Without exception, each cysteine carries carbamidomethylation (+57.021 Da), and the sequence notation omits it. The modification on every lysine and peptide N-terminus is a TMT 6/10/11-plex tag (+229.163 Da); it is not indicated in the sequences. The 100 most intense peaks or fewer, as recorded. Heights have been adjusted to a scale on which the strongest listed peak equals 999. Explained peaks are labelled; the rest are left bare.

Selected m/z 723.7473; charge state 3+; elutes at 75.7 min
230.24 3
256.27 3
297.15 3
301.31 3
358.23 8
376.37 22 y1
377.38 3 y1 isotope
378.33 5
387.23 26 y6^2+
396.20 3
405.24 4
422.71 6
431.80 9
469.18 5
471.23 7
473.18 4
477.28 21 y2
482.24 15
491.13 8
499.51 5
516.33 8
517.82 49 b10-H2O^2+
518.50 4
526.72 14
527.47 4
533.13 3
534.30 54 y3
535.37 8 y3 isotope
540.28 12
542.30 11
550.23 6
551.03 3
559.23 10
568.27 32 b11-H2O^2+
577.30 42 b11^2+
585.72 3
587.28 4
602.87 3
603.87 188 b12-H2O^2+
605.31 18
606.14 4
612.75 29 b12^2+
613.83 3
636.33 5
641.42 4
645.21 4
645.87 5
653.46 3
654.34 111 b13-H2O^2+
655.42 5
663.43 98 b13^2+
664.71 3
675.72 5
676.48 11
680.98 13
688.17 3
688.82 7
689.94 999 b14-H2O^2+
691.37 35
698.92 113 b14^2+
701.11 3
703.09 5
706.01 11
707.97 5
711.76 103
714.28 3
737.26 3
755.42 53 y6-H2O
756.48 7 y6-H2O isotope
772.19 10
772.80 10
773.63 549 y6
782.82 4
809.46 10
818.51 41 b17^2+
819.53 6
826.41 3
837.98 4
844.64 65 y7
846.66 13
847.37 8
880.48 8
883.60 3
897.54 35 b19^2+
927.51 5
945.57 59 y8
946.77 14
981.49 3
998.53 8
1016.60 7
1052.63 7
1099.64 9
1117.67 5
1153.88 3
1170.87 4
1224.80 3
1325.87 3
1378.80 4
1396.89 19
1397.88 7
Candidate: APAAPATATATATAPAAGTK
Chance of being right: 0.99
Close rivals: none
PTMs: only the fixed ones
Formula: C89[13C]8H163N23[15N]2O30
Monoisotopic mass: 2168.2207 Da
Precursor mass error: -0.3 ppm
Explained intensity: 81%
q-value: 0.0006
Stretches of unproven order: A1-T11, P15-A17

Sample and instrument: The origin of the sample is Paratrimastix pyriformis. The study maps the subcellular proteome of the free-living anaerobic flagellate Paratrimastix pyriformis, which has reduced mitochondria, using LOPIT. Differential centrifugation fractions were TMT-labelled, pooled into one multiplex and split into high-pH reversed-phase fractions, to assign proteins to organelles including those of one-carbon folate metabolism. Cleavage enzyme: trypsin. How were the spectra acquired? On Orbitrap Fusion, using CID. Fragment masses are of low resolution, good to about 0.5 m/z.